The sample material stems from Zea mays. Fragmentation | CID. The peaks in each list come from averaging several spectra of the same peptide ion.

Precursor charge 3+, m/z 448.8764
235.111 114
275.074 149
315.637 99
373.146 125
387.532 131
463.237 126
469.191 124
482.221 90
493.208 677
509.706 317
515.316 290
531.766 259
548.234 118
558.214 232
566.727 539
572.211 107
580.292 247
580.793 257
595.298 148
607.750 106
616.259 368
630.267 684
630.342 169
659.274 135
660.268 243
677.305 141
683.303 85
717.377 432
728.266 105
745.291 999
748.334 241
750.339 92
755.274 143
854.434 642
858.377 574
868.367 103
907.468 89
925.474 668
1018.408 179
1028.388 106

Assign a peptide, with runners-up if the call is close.
LVNC[+57.0215]LDHC[+57.0215]ASR
Estimated confidence: very strong, 99%
Competing matches: nothing close

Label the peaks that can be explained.
internal-NC[+57.0215] (275.07) | y5^2 (315.64) | y6^2 (373.15) | y4 (493.21) | y8^2 (509.71) | y9-NH3^2 (558.21) | y9^2 (566.73) | y10-NH3^2 (607.75) | y10^2 (616.26) | y5 (630.27) | y6-NH3 (728.27) | y6 (745.29) | y7 (858.38) | y8 (1018.41)

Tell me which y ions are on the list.
y4, y5, y6, y7, y8, y9 and y10.

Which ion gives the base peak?
The peak at m/z 745.291 comes from y6, that is, the last 6 residues (DHCASR), charge 1+.

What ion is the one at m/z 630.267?
Ion: y5. m/z: 630.267. Corresponds to the last 5 residues (HCASR), charge 1+.